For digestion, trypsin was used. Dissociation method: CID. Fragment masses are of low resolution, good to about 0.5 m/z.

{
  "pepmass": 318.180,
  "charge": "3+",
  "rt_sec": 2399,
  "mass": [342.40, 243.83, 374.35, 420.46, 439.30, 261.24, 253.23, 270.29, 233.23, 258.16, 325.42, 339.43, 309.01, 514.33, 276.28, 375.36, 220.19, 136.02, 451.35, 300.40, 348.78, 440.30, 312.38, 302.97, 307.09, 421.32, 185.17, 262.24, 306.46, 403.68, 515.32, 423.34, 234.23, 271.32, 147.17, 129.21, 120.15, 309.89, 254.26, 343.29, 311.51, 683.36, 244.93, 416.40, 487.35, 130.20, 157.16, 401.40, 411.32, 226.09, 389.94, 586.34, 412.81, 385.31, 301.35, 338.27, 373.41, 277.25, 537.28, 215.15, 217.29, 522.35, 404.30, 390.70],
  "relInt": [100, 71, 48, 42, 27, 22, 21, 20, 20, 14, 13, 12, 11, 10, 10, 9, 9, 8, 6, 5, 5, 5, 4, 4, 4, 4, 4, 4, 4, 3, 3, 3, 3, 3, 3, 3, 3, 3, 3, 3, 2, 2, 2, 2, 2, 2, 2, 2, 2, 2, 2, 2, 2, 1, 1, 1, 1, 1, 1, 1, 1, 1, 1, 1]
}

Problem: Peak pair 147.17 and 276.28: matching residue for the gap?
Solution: The residue mass of glutamate (E) is 129.04, which matches the gap of 129.11.

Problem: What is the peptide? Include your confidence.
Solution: LRPFYEK (0.99)

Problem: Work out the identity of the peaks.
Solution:
342.40	y5²⁺
420.46	y6²⁺
439.30	y3
253.23	b2-NH3
270.29	b2
258.16	y2-H2O or b4²⁺
339.43	b5²⁺ or a3
514.33	b4
276.28	y2
220.19	y3²⁺
440.30	y3 13C
515.32	b4 13C
147.17	y1
129.21	y1-H2O
120.15	immonium F
683.36	y5

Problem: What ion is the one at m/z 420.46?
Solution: mz=420.46; ion=y6²⁺; description=the last 6 residues (RPFYEK), charge 2+

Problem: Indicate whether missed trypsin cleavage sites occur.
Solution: The peptide contains none.

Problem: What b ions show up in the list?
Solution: b2 and b4.